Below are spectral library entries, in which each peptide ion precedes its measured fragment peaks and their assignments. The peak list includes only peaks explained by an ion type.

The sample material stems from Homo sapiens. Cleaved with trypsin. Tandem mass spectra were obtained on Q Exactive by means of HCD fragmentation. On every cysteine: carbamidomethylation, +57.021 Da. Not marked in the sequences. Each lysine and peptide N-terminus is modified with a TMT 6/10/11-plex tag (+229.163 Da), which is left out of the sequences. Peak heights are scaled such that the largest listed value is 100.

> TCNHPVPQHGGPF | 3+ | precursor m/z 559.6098
101.071 4 imm Q
110.071 100 imm H
155.081 8 internal GP
169.133 20 internal PV-CO
195.087 9 internal HG
197.128 4 internal PV
226.118 10 internal PQ
230.170 47 tag ion
252.109 5 internal NH
263.139 21 y2
331.217 7 b1
363.179 5 internal PQH
371.678 14 b4++
469.739 7 b6++
477.220 5 internal PQHGG
491.248 7 b2
514.242 9 y5
577.296 7 a3
582.294 5 b8++
605.291 20 b3
714.354 10 a4
739.350 6 y7
742.349 13 b4
ID confidence: 99%

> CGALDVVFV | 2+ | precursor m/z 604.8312
118.086 2 y1
120.081 100 imm F
229.118 4 internal LD
230.170 25 tag ion
265.154 15 y2
390.200 3 b1
447.222 3 b2
490.264 3 a3
518.259 14 b3
631.343 6 b4
746.369 70 b5
817.444 3 a6
845.438 17 b6
944.506 3 b7
ID confidence: 99%